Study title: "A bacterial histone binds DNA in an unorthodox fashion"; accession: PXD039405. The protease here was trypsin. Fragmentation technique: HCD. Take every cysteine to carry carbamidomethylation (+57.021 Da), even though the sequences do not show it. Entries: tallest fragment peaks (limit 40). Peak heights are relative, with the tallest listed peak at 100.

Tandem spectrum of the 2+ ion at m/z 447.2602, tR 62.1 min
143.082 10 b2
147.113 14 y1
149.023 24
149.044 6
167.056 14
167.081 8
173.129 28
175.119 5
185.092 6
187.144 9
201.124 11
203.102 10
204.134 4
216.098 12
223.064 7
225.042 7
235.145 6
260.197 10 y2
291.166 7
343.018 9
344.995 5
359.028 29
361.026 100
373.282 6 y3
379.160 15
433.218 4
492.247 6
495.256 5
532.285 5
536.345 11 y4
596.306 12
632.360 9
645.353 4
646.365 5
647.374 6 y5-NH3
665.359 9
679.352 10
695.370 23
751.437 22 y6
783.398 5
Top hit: AASQYLLK
Reliability: high
Error: +4.5 ppm | Share of listed intensity explained: 16% | Bonds covered: 5 of 7 | Source protein: FHA domain-containing protein (B9G79_12875, A0A1Z3NAB8) | Location: 701-708 | Species: Bdellovibrio bacteriovorus | Precursor neutral mass: 892.506 Da